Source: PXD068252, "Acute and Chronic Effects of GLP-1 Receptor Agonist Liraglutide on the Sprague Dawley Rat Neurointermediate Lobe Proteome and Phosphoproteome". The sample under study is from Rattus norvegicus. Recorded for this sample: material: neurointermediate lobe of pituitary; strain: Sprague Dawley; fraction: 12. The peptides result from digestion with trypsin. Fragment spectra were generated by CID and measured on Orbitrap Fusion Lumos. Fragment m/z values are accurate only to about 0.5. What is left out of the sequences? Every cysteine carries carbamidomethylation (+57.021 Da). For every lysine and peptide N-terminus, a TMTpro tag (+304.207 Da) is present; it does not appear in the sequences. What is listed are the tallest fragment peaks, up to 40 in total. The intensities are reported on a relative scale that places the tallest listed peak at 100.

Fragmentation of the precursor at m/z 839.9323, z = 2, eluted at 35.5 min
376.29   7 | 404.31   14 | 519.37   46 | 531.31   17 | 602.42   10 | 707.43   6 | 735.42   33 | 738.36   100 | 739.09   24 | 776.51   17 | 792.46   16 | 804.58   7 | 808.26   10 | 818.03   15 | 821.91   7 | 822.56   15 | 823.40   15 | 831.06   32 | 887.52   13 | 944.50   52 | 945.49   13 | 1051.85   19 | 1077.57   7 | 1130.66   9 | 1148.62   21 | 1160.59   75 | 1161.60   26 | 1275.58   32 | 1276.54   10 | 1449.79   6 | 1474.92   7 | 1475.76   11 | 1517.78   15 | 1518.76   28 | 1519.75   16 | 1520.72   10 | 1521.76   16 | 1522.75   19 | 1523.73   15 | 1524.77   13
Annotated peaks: 531.31 y5, 602.42 y6, 887.52 y9, 944.50 y10, 1160.59 y12, 1275.58 y13, 404.31 b1, 519.37 b2, 735.42 b4, 792.46 b5, 1077.57 b8, 1148.62 b9, 1130.66 b9-H2O, 376.29 a1, 707.43 a4, 831.06 precursor-H2O^2+, 945.49 y10 isotope, 1161.60 y12 isotope, 1276.54 y13 isotope
Peptide call: VDSEGPSTAPSATR
Chance of being right: 90%
Other possibilities: n/a
PTMs: only the fixed ones
Molecular formula: C63[13C]7H116N18[15N]2O27
Precursor error: +0.4 ppm
Bonds covered: 6 of 13
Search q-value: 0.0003